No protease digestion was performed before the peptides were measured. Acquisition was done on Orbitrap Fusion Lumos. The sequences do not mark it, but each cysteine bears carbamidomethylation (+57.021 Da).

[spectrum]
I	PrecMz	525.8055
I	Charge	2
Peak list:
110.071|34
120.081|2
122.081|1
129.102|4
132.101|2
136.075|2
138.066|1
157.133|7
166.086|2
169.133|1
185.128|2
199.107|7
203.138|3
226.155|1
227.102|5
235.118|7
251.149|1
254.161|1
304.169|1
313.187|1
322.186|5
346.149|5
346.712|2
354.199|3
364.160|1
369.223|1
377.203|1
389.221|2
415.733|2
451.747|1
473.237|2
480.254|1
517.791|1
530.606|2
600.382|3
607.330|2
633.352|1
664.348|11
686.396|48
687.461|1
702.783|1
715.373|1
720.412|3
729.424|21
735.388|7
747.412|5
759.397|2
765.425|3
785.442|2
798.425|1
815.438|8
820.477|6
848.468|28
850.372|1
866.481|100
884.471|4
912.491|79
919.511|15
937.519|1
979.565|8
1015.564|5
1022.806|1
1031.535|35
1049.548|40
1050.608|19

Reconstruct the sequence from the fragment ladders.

The precursor's neutral mass is 1049.596 Da, given m/z 525.8055 and charge 2+.

Starting from water plus a proton (19.018), the y series reads from the C-terminus:
y1 132.101: +113.083 = L/I
y2 203.138: +71.037 = A
y(n) 600.382: +397.244 = residues not identified by this step
y(n) 729.424: +129.042 = E
y(n) 866.481: +137.057 = H
y(n) 979.565: +113.084 = L/I
The gap from the last y ion to the whole peptide (MH+) is 71.04, which corresponds to A

b ladder from the N-terminus, baseline proton = 1.007:
b2 185.128: +184.121 = maybe A + L/I; order not shown
b3 322.186: +137.058 = H
b5 607.330: +285.144 = maybe E + R, or V + W; order not shown
b6 720.412: +113.082 = L/I
b7 848.468: +128.056 = Q
b8 919.511: +71.043 = A
From the last b ion up to MH+ less water: 113.08 = L/I

Across the two ladders, b 607.330 to the complement of y 600.382: 156.10 = R

The spectrum is assigned to ALHERIQAL, calculated mass 1049.598 Da. Telling L from I takes more than these masses.

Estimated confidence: very strong
Fragment assignments:
132.101	y1
203.138	y2
600.382	y5
729.424	y6
866.481	y7
979.565	y8
185.128	b2
322.186	b3
607.330	b5
304.169	b5^2+
720.412	b6
848.468	b7
919.511	b8
313.187	y3-H2O
415.733	b7-H2O^2+
451.747	b8-NH3^2+
157.133	a2
820.477	a7
1050.608	precursor
251.149	internal-LH
110.071	imm(H)